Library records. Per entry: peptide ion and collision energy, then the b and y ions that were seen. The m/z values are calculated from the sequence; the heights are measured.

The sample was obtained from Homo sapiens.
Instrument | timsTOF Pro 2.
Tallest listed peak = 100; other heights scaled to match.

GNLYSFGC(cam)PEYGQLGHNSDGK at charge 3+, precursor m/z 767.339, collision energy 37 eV
```text
285.156	89 [b3+]
319.161	68 [y3+]
448.219	78 [b4+]
520.236	94 [y5+]
535.251	100 [b5+]
657.295	57 [y6+]
682.320	35 [b6+]
701.323	91 [y13++]
714.317	95 [y7+]
781.339	67 [y14++]
809.849	61 [y15++]
827.401	13 [y8+]
883.384	39 [y16++]
926.900	57 [y17++]
955.459	46 [y9+]
1008.431	84 [y18++]
1012.481	77 [y10+]
1064.973	71 [y19++]
1175.544	53 [y11+]
1401.639	52 [y13+]
```

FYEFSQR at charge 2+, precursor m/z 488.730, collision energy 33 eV
```text
311.139	45 [b2+]
390.210	27 [y3+]
440.182	21 [b3+]
537.278	96 [y4+]
666.321	100 [y5+]
674.282	18 [b5+]
829.384	30 [y6+]
```

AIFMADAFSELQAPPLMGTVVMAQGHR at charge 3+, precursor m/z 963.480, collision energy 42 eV
```text
332.197	32 [b3+]
350.171	58 [y6++]
463.237	65 [b4+]
534.274	36 [b5+]
568.295	57 [y5+]
593.795	80 [y11++]
649.301	54 [b6+]
699.336	63 [y6+]
720.339	9 [b7+]
747.389	98 [y14++]
782.908	100 [y15++]
798.404	78 [y7+]
846.937	49 [y16++]
867.407	21 [b8+]
897.472	54 [y8+]
954.439	25 [b9+]
968.001	77 [y18++]
1011.517	57 [y19++]
1055.542	47 [y10+]
1120.569	80 [y21++]
1213.601	13 [y23++]
1352.656	72 [y25++]
1395.661	33 [b13+]
1493.772	38 [y14+]
```

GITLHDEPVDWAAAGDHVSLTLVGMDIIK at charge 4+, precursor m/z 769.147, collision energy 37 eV
```text
373.281	16 [y3+]
432.217	74 [b8++]
488.308	27 [y4+]
522.303	28 [b5+]
539.264	13 [b10++]
595.347	30 [y11++]
619.348	52 [y5+]
632.304	65 [b11++]
637.330	47 [b6+]
667.822	53 [b12++]
676.370	86 [y6+]
703.341	28 [b13++]
713.410	37 [y13++]
766.373	79 [b7+]
767.370	48 [b15++]
770.924	23 [y14++]
775.438	93 [y7+]
799.435	14 [y15++]
834.953	92 [y16++]
863.426	35 [b8+]
870.472	62 [y17++]
888.522	23 [y8+]
905.990	56 [y18++]
962.494	84 [b9+]
986.463	61 [b19++]
989.570	41 [y9+]
999.030	53 [y19++]
1043.005	97 [b20++]
1056.543	35 [y20++]
1077.521	100 [b10+]
1093.529	33 [b21++]
1102.654	16 [y10+]
1150.071	46 [b22++]
1189.686	37 [y11+]
1263.600	6 [b11+]
1288.755	6 [y12+]
```